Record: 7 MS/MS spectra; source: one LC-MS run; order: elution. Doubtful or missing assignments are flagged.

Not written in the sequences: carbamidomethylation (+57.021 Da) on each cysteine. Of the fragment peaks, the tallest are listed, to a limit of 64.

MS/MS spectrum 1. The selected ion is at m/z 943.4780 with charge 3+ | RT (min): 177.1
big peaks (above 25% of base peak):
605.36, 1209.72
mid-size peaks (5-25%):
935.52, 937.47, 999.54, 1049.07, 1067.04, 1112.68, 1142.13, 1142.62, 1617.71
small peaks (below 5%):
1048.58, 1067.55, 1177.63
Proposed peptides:
1) ANNGDAWVEAGGKEM(+15.99)APPQISAEVLKK as its M+2 isotope: 60%
2) something unlisted: 40%
Assignments: y11^2 = 605.36 | y11 = 1209.72 | y10 = 1112.68 | y21^2 = 1142.62 | y18^2 = 935.52 | b16 = 1617.71

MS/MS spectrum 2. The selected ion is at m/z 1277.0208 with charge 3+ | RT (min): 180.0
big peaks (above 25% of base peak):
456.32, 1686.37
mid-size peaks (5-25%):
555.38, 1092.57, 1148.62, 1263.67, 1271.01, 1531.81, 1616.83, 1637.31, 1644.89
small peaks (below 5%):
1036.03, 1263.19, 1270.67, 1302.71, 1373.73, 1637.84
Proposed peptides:
1) GALKNIVHGINHGEISADDKIISAASCTTNAIVPVLK as its M+2 isotope: 30%
2) GALKNIVHGINHGDITADDKIISAASCTTNAIVPVLK as its M+2 isotope: 30%
3) something unlisted: 40%
The evidence is split between these peptides.
Assignments (first sequence): y4 = 456.32 | b33^2 = 1686.37 | prec-NH3^3 isotope = 1271.01 | b22^2 = 1148.62 | y15 = 1531.81 | y5 = 555.38 | y16 = 1644.89 | y12 = 1302.71 | y13 = 1373.73 | prec-NH3^3 = 1270.67

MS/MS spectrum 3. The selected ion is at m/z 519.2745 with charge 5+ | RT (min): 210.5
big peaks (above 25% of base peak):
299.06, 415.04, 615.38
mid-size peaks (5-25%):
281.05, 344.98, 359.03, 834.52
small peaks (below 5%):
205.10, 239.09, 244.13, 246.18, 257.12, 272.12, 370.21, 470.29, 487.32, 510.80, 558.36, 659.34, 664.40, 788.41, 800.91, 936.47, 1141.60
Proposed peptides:
1) DGVSVAKEIELKDAFENMGAQLVK as its M+1 isotope: 90%
Mods: none; Elemental formula: C113H187N29O38S; Share of listed intensity explained: 19%
Assignments: y6 = 615.38 | y2 = 246.18 | b3 = 272.12 | a3 = 244.13 | y4-NH3 = 470.29 | y5 = 558.36 | y4 = 487.32 | b11 = 1141.60

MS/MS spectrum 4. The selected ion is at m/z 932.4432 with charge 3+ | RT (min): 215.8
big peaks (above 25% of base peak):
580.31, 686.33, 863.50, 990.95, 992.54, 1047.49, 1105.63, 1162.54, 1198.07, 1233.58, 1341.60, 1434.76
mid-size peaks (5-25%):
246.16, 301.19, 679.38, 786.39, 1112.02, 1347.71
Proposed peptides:
1) GTGIAATELGLMAGADRAEGCLFGNGER as its M+1 isotope: 60%
2) something unlisted: 40%
Assignments: y24^2 = 1233.58 | y22^2 = 1162.54 | y23^2 = 1198.07 | y19^2 = 990.95 | y20^2 = 1047.49 | y21^2 = 1112.02

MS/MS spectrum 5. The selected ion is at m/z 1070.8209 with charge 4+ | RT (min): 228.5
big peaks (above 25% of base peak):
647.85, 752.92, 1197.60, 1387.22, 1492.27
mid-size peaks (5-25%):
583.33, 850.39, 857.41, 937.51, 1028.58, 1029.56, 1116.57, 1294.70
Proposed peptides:
1) IRGAGLDVFVHEPLPIDSPLLQLDNVVATPHIGSATEETR as its M+3 isotope: 60%
2) something unlisted: 40%
Assignments: b12^2 = 647.85 | b14^2 = 752.92 | y11 = 1197.60 | y28^2 = 1492.27 | y26^2 = 1387.22 | b11^2 = 583.33 | b12 = 1294.70 | b10 = 1028.58 | y8 = 850.39

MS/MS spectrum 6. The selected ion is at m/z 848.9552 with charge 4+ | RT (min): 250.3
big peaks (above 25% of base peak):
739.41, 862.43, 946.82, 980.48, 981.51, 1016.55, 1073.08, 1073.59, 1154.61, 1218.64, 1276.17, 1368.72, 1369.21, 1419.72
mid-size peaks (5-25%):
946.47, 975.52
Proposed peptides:
1) AIVTGITGQDGAYLAELLLEKGYTVYGTYRR as its M+1 isotope: 60%
2) something unlisted: 40%
Assignments: y22^2 = 1276.17 | y19^2 = 1154.61 | y21^2 = 1218.64 | y17^2 = 1016.55 | y18^2 = 1073.08 | y24^2 isotope = 1369.21 | y25^3 isotope = 946.82 | y24^2 = 1368.72 | y25^3 = 946.47

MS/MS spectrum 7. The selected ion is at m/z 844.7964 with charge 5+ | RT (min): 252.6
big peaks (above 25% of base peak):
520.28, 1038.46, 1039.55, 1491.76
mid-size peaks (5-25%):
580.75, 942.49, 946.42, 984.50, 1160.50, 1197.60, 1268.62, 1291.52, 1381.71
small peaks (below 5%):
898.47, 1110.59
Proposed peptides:
1) GDFHDQFVVDMIQGGAGTSTNMNANEVIANVALEAMGHQK as its M+3 isotope: 50%
2) something unlisted: 50%
Assignments: b8 = 946.42 | y9 = 984.50 | y12 = 1268.62 | y13 = 1381.71 | b10^2 = 580.75 | y11 = 1197.60 | b10 = 1160.50 | b11 = 1291.52

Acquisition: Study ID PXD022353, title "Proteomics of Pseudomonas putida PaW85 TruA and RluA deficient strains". The sample was taken from Pseudomonas putida KT2440. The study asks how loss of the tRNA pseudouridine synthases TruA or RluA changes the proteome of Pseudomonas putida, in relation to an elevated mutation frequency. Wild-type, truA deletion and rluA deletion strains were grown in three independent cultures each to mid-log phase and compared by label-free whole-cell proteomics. Conditions of this sample: strain: PaW85 (KT2440 isogenic); material: whole cells; genotype: truA deletion; medium: M9 glucose + casamino acids; time: mid-log phase. The digest was prepared with trypsin. Instrument | LTQ Orbitrap XL.